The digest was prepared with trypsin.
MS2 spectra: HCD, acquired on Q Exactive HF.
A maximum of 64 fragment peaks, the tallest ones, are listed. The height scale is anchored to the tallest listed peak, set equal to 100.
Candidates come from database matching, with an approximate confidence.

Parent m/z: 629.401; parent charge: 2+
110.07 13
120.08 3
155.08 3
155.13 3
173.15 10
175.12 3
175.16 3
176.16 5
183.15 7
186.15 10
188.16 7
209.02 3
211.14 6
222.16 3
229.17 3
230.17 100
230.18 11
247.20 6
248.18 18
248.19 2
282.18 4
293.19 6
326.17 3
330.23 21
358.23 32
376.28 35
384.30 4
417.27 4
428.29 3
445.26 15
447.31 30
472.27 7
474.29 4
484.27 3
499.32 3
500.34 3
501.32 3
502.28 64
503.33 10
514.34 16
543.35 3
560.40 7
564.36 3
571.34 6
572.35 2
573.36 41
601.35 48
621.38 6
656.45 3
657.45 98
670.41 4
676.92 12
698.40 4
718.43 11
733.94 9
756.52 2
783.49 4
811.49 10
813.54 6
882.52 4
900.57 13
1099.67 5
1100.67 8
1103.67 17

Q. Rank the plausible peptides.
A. {"(+229.16)-QSGVPLAK(+229.16)": 0.99}

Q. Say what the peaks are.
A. whole tag at 230.17 | y4 at 657.45 | b3 at 502.28 | b4 at 601.35 | a4 at 573.36 | y1 at 376.28 | b1 at 358.23 | y2 at 447.31 | a1 at 330.23 | b2 at 445.26 | y7 at 900.57 | b6 at 811.49 | int(PL-CO) at 183.15 | y3 at 560.40 | int(PL) at 211.14 | y6 at 813.54 | b7 at 882.52 | a5 at 670.41 | b5 at 698.40 | a3 at 474.29 | a6 at 783.49 | int(PLA) at 282.18 | a2 at 417.27 | b3-H2O at 484.27 | y5 at 756.52

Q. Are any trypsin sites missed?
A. None.